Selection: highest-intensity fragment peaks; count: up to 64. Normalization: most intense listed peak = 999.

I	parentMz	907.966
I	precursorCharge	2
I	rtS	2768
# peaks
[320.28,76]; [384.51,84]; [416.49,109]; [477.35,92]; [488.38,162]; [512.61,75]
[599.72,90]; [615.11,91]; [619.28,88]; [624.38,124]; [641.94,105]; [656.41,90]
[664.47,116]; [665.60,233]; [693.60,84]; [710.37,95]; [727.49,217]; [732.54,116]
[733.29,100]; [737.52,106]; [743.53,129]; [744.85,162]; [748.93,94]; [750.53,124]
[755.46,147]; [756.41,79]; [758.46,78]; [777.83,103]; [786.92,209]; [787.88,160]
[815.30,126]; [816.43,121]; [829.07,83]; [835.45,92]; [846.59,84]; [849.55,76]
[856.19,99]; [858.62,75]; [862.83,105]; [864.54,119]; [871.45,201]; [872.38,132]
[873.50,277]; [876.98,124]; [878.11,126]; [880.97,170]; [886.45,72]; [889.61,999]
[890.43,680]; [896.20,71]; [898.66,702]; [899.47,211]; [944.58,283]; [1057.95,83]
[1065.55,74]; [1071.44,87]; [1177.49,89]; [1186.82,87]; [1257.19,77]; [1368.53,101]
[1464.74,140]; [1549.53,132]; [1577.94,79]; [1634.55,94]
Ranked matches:
1. VSELEAELAEQQHLGR[+6.0201]	0.99
Modified residues: a heavy SILAC label on R16; Molecular formula: C70[13C]6H125N23O28; Protein: Huntingtin-interacting protein 1 (Hip1, Q8VD75); Observed mass: 1813.917 Da
Peak identities: 488.38 -> y4, 873.50 -> y7 +EQQ, 944.58 -> y8 +A, 1186.82 -> y10 +EL, 750.53 -> y13^2 +LEA, 858.62 -> y15^2 +SE, 758.46 -> b7, 871.45 -> b8 +L, 1071.44 -> b10 +AE, 1464.74 -> b13 +QQH, 1577.94 -> b14 +L, 727.49 -> y6-NH3, 849.55 -> y15-H2O^2, 898.66 -> p-H2O^2, 872.38 -> b8+i

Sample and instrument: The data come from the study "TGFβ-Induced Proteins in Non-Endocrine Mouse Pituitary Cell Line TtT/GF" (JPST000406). The sample is from Mus musculus. The sample: strain: TtT/GF; material: cultured cells; silac mix: vehicle (light) and SB431542 TGFβ receptor I inhibitor (heavy); fraction: fraction 3. Proteins were subjected to digestion with trypsin. What were the spectra measured on? LTQ Orbitrap. Fragment masses are of low resolution, good to about 0.5 m/z.